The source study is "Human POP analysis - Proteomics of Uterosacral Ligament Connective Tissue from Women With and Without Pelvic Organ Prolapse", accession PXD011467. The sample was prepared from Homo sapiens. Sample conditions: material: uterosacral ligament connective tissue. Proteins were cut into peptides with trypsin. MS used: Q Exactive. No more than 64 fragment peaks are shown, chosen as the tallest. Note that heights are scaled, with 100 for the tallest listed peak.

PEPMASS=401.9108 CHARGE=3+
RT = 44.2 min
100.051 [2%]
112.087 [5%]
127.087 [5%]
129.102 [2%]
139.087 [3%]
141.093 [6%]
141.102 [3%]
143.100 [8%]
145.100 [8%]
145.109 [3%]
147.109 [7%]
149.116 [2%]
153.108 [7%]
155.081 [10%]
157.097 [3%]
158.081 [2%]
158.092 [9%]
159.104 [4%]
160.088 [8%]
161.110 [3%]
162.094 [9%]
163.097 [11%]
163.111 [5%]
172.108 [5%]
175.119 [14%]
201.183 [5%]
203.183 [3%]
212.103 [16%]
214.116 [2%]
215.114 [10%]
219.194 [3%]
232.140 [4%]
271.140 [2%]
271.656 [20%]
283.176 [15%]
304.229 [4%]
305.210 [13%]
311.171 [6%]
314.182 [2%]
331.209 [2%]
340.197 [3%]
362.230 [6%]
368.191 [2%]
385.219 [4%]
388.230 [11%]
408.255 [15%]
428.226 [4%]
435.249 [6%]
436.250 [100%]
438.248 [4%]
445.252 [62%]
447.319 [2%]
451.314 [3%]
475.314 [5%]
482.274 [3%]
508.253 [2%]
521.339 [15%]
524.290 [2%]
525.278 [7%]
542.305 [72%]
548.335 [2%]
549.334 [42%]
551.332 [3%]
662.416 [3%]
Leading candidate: (+304.21)-MLLPGGVGR, probability 99%
Monoisotopic mass: 1202.7112 Da
Matched intensity: 71%
Source protein: Olfactomedin-like protein 1 (OLFML1, Q6UWY5)
Residues the ladder does not order: none
Annotated peaks: b1 (436.25); y6 (542.31); y5 (445.25); b2 (549.33); y6^2 (271.66); PGG internal (212.10); a1 (408.26); a2 (521.34); y1 (175.12); y4 (388.23); PG internal (155.08); y2-NH3 (215.11); y1-NH3 (158.09); y6-NH3 (525.28); PGGV internal (311.17); immonium R-NH3 (112.09); PG-CO internal (127.09); y5-NH3 (428.23); y2 (232.14); GV internal (157.10); b3 (662.42); GV-CO internal (129.10); y3-NH3 (314.18); GGVG internal (271.14); y3 (331.21); PGGVG internal (368.19)